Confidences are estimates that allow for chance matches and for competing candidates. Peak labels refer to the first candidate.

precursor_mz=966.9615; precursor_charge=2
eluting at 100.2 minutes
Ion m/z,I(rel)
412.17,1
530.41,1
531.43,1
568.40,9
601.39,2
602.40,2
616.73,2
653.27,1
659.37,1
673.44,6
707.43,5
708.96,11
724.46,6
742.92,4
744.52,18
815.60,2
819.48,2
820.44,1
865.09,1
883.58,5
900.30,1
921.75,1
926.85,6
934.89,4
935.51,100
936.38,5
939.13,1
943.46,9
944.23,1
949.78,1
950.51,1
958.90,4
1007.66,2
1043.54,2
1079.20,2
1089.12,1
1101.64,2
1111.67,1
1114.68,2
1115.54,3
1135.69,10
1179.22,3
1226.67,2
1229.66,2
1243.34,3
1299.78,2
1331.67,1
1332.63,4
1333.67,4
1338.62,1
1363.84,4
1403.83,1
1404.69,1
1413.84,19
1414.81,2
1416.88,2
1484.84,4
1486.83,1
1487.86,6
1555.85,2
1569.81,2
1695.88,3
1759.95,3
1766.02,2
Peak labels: 819.48 -> y7 | 1114.68 -> b7 | 673.44 -> y6-H2O | 820.44 -> y7 iso1
Ranking:
#1 [TMT6plex]-AM[Oxidation]FINYEQVNMGDR: probable, 85%
PTMs: a TMT 6/10/11-plex tag on the N-terminus and oxidation on M2
Intensity explained: 4%
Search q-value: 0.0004
From protein: Leucine carboxyl methyltransferase 1 (LCMT1, Q9UIC8)
Location: 223-236
Order not shown by the fragments: A1-E7, Q8-R14

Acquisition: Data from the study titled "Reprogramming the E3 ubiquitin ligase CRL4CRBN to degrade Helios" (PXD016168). The origin of the sample is Homo sapiens. Conditions of this sample: run type: fraction series; strain: Jurkat; material: cells; health: T-cell acute lymphoblastic leukemia cell line; time: 4 hours; tmt channels: vehicle (DMSO) x3, ALV1 1 µM, ALV2 1 µM; fraction: 17. Protease: trypsin. The instrument was Orbitrap Fusion Lumos, and the fragmentation method was CID. Expect fragment mass errors of up to 0.5 m/z.